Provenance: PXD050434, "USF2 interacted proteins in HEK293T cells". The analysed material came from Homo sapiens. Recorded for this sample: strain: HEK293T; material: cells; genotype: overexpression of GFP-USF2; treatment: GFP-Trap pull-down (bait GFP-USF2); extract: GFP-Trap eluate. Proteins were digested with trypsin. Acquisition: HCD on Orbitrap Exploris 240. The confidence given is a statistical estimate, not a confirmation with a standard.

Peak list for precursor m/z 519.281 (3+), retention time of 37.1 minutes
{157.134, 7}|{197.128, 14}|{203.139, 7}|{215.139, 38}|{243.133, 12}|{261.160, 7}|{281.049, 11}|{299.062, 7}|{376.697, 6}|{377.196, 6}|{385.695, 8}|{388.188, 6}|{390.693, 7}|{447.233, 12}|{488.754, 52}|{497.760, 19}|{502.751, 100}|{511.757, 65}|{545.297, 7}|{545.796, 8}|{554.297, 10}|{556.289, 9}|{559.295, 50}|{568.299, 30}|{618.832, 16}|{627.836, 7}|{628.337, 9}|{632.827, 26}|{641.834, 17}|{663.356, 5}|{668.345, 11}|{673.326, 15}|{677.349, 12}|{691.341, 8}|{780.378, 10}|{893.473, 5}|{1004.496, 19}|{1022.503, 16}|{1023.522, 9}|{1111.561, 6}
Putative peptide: ELYERPPHLFAIA
ID confidence: confident, 99%
Mods: none
Chemical formula: C74H110N18O19
Monoisotopic mass: 1554.8195 Da
Intensity explained: 65%
Cleavages seen: 6 of 12
Protein: Unconventional myosin-Id (MYO1D, O94832)
Residues: 70-82
Taxon: Homo sapiens
Observed mass: 1554.821 Da
Specificity: one end was not made by the enzyme
Peak assignments: 203.139 -> y2 +IA; 243.133 -> b2 +EL; 691.341 -> b5 +YER; 1022.503 -> b8 +PPH; 511.757 -> b8²⁺; 568.299 -> b9²⁺ +L; 641.834 -> b10²⁺ +F; 677.349 -> b11²⁺ +A; 388.188 -> b3-H2O; 673.326 -> b5-H2O; 385.695 -> b6-H2O²⁺; 1004.496 -> b8-H2O; 502.751 -> b8-H2O²⁺; 559.295 -> b9-H2O²⁺; 632.827 -> b10-H2O²⁺; 668.345 -> b11-H2O²⁺; 215.139 -> a2; 261.160 -> internal LF